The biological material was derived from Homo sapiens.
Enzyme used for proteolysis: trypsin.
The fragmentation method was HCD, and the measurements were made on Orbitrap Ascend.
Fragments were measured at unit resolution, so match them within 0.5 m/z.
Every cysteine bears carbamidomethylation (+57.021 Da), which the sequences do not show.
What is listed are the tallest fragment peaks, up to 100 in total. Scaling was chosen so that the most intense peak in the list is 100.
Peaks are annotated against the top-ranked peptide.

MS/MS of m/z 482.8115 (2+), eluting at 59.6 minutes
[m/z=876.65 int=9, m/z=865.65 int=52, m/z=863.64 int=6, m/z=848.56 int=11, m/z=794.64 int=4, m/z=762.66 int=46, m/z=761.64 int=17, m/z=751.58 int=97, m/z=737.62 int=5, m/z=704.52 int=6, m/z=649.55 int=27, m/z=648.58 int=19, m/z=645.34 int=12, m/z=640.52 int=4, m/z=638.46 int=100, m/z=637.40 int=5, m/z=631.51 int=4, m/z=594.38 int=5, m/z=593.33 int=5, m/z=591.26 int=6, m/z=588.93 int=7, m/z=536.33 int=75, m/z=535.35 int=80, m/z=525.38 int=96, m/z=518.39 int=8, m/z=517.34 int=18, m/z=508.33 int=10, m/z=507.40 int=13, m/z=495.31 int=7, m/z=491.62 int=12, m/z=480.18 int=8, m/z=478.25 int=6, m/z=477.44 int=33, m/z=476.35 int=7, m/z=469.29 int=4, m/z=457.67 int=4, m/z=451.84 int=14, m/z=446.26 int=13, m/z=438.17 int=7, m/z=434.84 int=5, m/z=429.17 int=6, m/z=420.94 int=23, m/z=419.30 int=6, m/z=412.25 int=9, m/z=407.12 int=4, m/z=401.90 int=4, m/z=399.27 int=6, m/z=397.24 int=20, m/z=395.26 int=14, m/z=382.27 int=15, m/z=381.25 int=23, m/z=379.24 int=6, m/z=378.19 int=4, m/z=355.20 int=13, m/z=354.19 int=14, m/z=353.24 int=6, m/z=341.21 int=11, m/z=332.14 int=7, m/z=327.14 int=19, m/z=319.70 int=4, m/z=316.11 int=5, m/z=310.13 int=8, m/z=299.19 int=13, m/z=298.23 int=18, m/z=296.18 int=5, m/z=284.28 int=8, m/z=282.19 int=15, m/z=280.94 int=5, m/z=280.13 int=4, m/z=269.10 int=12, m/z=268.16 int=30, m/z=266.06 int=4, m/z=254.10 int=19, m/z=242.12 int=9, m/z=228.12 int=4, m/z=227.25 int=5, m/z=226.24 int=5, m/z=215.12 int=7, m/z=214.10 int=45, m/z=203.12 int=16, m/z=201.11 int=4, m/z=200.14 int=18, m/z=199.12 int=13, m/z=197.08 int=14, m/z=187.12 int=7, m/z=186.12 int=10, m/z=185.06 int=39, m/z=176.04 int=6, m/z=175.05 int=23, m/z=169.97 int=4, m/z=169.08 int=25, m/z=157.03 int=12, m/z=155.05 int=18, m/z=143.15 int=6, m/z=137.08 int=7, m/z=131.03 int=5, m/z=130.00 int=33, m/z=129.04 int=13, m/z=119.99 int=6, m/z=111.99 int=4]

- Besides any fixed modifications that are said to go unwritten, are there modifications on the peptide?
  Yes. Modification entry: a heavy SILAC label on R8.

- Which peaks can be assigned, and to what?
  185.06: y1+ +R(+10.01) | 284.28: y2+ +V | 397.24: y3+ +I | 525.38: y4+ +Q | 638.46: y5+ +L | 751.58: y6+ +L | 865.65: y7+ +N | 214.10: b2+ +VN | 327.14: b3+ +L | 379.24: y3-H2O+ | 848.56: y7-NH3+ | 197.08: b2-NH3+ | 310.13: b3-NH3+

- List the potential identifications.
  VNLLQIVR(+10.01)
Assignment confidence: 0.99
Other contenders: -

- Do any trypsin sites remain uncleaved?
  Count: 0.

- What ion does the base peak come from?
  The ion observed at m/z 638.46 is y5+. It represents the last 5 residues (LQIVR), charge 1+.

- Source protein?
  NADH dehydrogenase [ubiquinone] 1 beta subcomplex subunit 1 (NDUFB1, O75438), residues 2 to 9.

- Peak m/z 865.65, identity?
  The annotation at m/z 865.65 is y7+, which stands for the last 7 residues (NLLQIVR), charge 1+.